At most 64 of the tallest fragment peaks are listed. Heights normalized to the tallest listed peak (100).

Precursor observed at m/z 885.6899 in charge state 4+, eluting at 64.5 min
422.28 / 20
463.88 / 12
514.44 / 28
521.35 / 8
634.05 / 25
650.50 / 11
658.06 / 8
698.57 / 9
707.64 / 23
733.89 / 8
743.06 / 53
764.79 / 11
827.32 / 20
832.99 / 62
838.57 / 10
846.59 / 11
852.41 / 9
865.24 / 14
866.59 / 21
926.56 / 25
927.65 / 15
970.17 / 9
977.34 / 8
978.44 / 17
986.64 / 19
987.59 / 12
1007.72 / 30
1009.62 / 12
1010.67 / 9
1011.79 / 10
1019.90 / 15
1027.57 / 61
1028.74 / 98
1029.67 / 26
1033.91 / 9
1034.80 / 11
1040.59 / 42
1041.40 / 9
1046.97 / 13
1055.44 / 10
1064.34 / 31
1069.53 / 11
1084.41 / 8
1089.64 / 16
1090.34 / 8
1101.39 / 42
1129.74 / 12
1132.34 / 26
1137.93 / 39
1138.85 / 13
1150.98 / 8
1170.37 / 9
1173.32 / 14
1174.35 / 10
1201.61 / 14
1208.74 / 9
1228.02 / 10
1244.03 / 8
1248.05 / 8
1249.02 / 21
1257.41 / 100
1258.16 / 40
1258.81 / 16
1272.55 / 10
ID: AGGHSFGGVGVTPAAFAPQATAITTANTGM(ox)NFVFQK (90%)
Matched intensity: 53%
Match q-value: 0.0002
Measured neutral mass: 3538.730 Da
Peak annotations:
422.28  y(3)+
463.88  b(11)++
514.44  b(12)++
521.35  y(4)+
634.05  b(15)++
707.64  b(16)++
733.89  b(17)-H2O++
743.06  b(17)++
846.59  b(19)-H2O++
926.56  b(11)+
927.65  b(11)+ iso1
977.34  b(22)++
986.64  y(8)+
987.59  y(8)+ iso1
1027.57  b(12)+
1028.74  y(19)++
1033.91  b(23)++
1064.34  y(20)++
1069.53  y(9)-H2O+
1084.41  b(24)++
1137.93  y(21)++ or y(34)+++
1170.37  b(26)++
1173.32  y(22)++
1201.61  y(10)+
1208.74  y(23)++
1248.05  y(24)-H2O++
1257.41  y(24)++
1272.55  y(11)+

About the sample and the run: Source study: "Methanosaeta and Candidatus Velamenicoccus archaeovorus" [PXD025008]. Recorded for this sample: run type: fraction series; organism: Methanosaeta and Candidatus Velamenicoccus archaeovorus (enrichment culture); material: cells; medium: methanogenic medium with limonene as carbon source; extract: 10 000 S pellet (10kS cells); fraction: gel slice 01. Protein digestion was performed with trypsin. Fragmentation was carried out by CID, with LTQ Orbitrap Velos as the instrument. Expect fragment mass errors of up to 0.5 m/z.